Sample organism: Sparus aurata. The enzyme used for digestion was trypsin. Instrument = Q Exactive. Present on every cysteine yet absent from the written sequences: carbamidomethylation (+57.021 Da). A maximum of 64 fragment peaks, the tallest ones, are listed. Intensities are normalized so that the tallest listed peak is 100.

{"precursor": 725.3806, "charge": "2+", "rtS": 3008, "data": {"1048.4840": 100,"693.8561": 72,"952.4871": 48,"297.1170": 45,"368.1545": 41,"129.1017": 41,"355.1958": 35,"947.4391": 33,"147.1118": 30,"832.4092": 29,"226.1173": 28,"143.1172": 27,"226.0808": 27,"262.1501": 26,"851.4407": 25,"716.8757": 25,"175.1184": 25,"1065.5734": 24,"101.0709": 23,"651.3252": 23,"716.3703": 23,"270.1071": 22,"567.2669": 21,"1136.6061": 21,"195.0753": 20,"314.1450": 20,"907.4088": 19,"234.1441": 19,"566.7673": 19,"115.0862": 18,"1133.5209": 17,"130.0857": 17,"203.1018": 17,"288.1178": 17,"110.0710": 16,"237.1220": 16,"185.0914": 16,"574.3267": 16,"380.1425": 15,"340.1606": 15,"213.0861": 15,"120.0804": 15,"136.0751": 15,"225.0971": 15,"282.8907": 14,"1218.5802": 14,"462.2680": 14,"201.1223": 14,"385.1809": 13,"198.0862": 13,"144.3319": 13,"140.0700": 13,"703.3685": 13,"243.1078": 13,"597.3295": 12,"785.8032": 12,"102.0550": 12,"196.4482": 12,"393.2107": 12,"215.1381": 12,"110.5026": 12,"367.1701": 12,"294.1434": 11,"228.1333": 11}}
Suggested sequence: QNAALTSITSSAASK
Confidence: 0.99
Calculated mass: 1448.7471 Da; Error: -0.3 ppm; Explained intensity: 36%; Taxon: Sparus aurata; Observed mass: 1448.747 Da; Order taken from the database: Q1-N2, S7-I8, T9-A13
Labelled peaks:
101.0709  a1
129.1017  y1-H2O
130.0857  y1-NH3
147.1118  y1
225.0971  b2-H2O
226.0808  b2-NH3
234.1441  y2
243.1078  b2
297.1170  b3-NH3
314.1450  b3
367.1701  b4-H2O
368.1545  b4-NH3
385.1809  b4
651.3252  y7
716.3703  prec-H2O 2+
716.8757  prec-H2O 2+ isotope
851.4407  y9
952.4871  y10
1065.5734  y11
1136.6061  y12